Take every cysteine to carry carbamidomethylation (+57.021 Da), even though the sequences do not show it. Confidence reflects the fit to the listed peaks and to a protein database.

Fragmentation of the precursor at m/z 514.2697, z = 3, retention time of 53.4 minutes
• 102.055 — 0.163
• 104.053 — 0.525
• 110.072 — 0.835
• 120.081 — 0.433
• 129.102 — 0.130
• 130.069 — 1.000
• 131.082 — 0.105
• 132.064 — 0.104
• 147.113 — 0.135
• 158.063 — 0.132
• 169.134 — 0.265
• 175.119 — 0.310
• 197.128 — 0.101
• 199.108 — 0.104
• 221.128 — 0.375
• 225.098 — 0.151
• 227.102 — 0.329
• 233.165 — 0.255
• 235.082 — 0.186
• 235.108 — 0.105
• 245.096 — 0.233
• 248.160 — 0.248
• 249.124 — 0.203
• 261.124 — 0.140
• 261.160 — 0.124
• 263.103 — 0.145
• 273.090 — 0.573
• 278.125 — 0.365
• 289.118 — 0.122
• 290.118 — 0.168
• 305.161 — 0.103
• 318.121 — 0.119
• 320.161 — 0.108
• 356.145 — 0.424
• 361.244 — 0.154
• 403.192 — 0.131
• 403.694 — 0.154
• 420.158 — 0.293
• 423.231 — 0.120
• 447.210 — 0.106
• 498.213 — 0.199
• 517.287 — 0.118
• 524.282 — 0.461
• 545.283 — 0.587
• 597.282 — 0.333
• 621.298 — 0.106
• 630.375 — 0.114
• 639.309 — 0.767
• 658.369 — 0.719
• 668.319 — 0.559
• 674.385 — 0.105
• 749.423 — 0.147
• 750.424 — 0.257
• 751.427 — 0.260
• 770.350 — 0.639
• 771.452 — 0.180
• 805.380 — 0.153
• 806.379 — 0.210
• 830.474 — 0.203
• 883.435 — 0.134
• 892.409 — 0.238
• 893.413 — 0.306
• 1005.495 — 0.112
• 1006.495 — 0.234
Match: (+26.02)-NHPGLLLMDTTFR
Certainty: likely
Precursor neutral mass: 1539.787 Da
Matched peaks:
immonium M	104.053
immonium H	110.072
immonium F	120.081
y1	175.119
b2	278.125
y2-17	305.161
y5^2+	320.161
y3	423.231
a5	517.287
y4	524.282
b5	545.283
y5-18	621.298
a6	630.375
y5	639.309
b6	658.369
y6	770.350
b7	771.452
y7	883.435

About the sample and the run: In terms of species, the sample is from Homo sapiens. The sample: material: cultured cells incubated with human plasma; treatment: human plasma and biotin (TurboID proximity labeling); extract: streptavidin pull-down of biotinylated proteins. Cleaved with trypsin. Tandem mass spectra were obtained on Q Exactive by means of HCD fragmentation.